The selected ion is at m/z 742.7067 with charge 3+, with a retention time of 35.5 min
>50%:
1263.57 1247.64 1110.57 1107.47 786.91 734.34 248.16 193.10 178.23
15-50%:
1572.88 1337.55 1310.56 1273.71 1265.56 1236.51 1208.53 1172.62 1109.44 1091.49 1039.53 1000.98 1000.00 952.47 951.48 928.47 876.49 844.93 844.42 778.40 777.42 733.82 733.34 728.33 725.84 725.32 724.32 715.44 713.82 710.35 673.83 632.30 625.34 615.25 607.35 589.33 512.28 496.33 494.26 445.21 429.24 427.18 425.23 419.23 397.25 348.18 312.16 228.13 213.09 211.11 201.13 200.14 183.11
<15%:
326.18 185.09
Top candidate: INPDVDPEVHAYVSTGLANSK [confident, 99%]
PTMs: none | Elemental formula: C97H152N26O34 | Monoisotopic mass: 2225.0964 Da | Order taken from the database: I1-N2, D4-V5, P7-V9, S14-T15, G16-A18, N19-K21
Annotation: y15++ at 786.91, b7-NH3 at 734.34, y12 at 1247.64, y11 at 1110.57, internal-PDVD at 427.18, y8 at 777.42, y10 at 1039.53, b7-H2O at 733.34, y19++ at 1000.00, internal-PDV at 312.16, b2 at 228.13, y16++ isotope at 844.93, y15-NH3++ at 778.40, a2 at 200.14, b2-NH3 at 211.11, y9 at 876.49, y16++ at 844.42, y6 at 589.33, y18++ at 951.48, y3 at 348.18

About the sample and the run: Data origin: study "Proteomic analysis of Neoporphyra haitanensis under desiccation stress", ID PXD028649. Species sampled: Pyropia haitanensis. Experimental condition: material: thalli; treatment: desiccation to 5% relative water content. Peptides were generated by digestion with trypsin. The mass spectrometer used was Orbitrap Fusion Lumos, with HCD as the fragmentation method.